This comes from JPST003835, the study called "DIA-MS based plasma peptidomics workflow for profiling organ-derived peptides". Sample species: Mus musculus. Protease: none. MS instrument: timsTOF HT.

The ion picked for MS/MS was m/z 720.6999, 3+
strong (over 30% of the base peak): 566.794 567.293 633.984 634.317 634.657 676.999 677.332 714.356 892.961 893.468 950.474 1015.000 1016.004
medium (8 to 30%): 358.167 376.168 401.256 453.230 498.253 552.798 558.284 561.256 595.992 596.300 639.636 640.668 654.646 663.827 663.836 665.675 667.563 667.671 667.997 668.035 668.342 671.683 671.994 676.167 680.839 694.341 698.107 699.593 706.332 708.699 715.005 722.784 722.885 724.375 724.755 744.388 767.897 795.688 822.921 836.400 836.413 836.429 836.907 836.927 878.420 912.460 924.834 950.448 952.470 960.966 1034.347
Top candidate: SGKKSMAASGNLGHTPFLDEL
Estimated probability: 99%
Modified residues: none | Calculated monoisotopic mass: 2159.0681 Da | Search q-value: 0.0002 | Source protein: Cytochrome b-c1 complex subunit 2, mitochondrial (Uqcrc2, Q9DB77) | Protein positions: 433-453 | Species: Mus musculus | Neutral mass: 2159.078 Da | Order not shown by the fragments: S1-K4, M6-G10, N11-L12, G13-H14, P16-F17
Peak labels: 893.468 [b18++ M+1], 950.474 [b19++], 892.961 [b18++], 1015.000 [b20++], 714.356 [b15++], 567.293 [b12++ M+1], 566.794 [b12++], 836.907 [y16++], 453.230 [b10++], 836.413 [b17++], 663.836 [b14++], 358.167 [y3-H2O+], 376.168 [y3+], 558.284 [b12-NH3++], 401.256 [b4+]